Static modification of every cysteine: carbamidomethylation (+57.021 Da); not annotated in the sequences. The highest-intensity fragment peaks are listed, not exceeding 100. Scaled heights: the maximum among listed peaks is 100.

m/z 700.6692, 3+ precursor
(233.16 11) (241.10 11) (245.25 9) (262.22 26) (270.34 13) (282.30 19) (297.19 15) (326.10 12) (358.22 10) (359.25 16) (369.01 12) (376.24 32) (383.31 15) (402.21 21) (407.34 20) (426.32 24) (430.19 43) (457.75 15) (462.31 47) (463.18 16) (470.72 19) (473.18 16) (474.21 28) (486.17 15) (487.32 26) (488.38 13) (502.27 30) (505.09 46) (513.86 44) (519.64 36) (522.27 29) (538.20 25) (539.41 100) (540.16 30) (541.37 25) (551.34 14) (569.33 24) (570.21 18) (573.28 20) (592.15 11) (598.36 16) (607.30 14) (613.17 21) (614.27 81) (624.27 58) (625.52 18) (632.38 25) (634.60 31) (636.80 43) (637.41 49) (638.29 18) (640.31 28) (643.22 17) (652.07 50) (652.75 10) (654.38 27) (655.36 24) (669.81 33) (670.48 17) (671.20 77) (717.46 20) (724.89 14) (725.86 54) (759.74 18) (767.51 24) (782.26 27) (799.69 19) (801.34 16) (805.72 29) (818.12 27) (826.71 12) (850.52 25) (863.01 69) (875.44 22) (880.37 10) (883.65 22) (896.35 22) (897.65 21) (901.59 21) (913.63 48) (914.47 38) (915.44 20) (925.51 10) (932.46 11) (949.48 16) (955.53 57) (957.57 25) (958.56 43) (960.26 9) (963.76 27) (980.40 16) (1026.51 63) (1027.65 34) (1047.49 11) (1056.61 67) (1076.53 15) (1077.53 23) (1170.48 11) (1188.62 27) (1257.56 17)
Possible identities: {"SSGGIDDIETVINM[Oxidation]LYNSR": "99%"}
Mods: oxidation on M14 | Theoretical neutral mass: 2098.9841 Da | Cleavages seen: 8 of 18 | Precursor neutral mass: 2098.986 Da | Order not fixed by the main ion series: S1-I5, I8-V11, N13-M14, S18-R19
Interpreted peaks: 262.22 (y2+), 376.24 (y3+), 539.41 (y4+), 270.34 (y4++), 913.63 (y7+), 1026.51 (y8+), 513.86 (y8++), 402.21 (b5+), 632.38 (b7+), 724.89 (b14++), 863.01 (b16++), 358.22 (y3-H2O+), 522.27 (y4-NH3+), 614.27 (y10++ or b7-H2O+), 963.76 (y17++ or b18++), 1027.65 (y8+ 13C)

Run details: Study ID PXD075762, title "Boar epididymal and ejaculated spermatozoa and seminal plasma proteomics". The biological source of the sample is Sus scrofa domesticus. Conditions of this sample: strain: Pietrain; material: epididymal spermatozoa; health: mature fertile; fraction: gel band 20; extract: SDS extraction, SDS-PAGE in-gel tryptic digest. Digestion of the proteins employed trypsin. Fragment spectra were generated by CID and measured on LTQ Orbitrap Velos. MS2 resolution: low (0.5 m/z tolerance).